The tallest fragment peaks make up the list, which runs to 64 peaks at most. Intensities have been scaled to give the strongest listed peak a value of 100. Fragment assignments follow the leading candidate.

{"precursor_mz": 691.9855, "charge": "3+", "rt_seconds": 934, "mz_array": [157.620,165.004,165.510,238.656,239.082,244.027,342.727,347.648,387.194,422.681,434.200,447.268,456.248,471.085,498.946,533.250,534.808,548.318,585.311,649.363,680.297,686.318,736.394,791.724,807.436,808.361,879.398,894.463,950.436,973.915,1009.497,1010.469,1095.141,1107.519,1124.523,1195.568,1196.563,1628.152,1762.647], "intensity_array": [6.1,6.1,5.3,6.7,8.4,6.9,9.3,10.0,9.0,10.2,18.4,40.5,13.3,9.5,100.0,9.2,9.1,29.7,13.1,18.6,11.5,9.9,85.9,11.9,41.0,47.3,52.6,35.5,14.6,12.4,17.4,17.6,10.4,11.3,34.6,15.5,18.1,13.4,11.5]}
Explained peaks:
447.268	y4
548.318	y5 +T
649.363	y6 +T
736.394	y7 +S
807.436	y8 +A
894.463	y9 +S
1009.497	y10 +D
1124.523	y11 +D
1195.568	y12 +A
680.297	b6
808.361	b7 +Q
879.398	b8 +A
950.436	b9 +A
686.318	prec-NH3 3+
1196.563	y12 iso1
Likeliest peptide: YRGDTSQAADDSASTTGSRK, firm, 99%
Share of listed intensity explained: 58% | Bonds covered: 11 of 19 | Protein: Zinc finger and BTB domain-containing protein 1 (ZBTB1, Q9Y2K1) | Protein positions: 284-303 | Taxon: Homo sapiens | Measured neutral mass: 2072.935 Da | Order not shown by the fragments: Y1-S6, G17-K20

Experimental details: The sample analysed here came from Homo sapiens. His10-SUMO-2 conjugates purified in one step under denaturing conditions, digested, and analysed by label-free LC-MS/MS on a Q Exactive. Experimental condition: strain: U2OS; treatment: hydroxyurea; time: 2 h; extract: His10-SUMO-2 conjugate purification (denaturing). Digestion was done with trypsin. MS/MS fragmentation: HCD.